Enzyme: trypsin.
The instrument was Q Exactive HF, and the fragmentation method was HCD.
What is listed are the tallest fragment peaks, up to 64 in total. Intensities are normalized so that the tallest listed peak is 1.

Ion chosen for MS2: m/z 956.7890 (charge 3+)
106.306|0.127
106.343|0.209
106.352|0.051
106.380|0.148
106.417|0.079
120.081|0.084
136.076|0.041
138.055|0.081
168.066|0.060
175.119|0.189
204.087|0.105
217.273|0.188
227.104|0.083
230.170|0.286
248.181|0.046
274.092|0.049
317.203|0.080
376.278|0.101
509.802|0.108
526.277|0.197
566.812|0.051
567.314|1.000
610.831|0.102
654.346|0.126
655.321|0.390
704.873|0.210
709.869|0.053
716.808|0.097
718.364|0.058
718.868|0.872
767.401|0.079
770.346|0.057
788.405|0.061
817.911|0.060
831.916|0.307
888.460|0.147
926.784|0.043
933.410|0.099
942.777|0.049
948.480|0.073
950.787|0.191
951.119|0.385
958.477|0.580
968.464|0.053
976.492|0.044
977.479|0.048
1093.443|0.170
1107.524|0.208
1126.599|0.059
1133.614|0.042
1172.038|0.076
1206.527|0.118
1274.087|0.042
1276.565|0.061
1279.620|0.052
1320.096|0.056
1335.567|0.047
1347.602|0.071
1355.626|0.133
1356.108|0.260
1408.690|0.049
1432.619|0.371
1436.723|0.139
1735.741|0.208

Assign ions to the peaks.
y1 +R 175.12, y4 +FGF 526.28, y5 +E 655.32, y6 +D 770.35, y7 +Y 933.41, y8 +C(cam) 1093.44, y9 +I 1206.53, y10 +E 1335.57, y11 +P 1432.62, y11++ 716.81, y14 +SSE 1735.74, y19++ 1276.57, b1 +(tmt)-S 317.20, b5++ 509.80, b6 +D 1133.61, b6++ 567.31, b7++ +S 610.83, b8++ +S 654.35, b9 +E 1436.72, b9++ 718.87, b10++ +P 767.40, b11++ +E 831.92, b12++ +I 888.46, b13++ +C(cam) 968.46, b15++ +YD 1107.52, b16++ +E 1172.04, b18++ +FG 1274.09, b9-H2O++ 709.87, prec-H2O+++ 950.79, prec-NH3+++ 951.12, EP internal 227.10, imm F 120.08, imm Y 136.08, tag ion 230.17

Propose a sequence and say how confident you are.
(tmt)-SSQK(tmt)EDSSEPEIC(cam)YDEFGFR
Match probability: 0.99
Alternatives: nothing close

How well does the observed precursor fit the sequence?
Theoretical m/z = 956.7848, thus error = +4.4 ppm.

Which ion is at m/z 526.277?
The peak at m/z 526.277 is the ion y4, which here means the last 4 residues (FGFR), charge 1+.

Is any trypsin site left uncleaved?
Yes, 1: after K4.

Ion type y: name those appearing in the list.
y1, y4, y5, y6, y7, y8, y9, y10, y11, y14 and y19.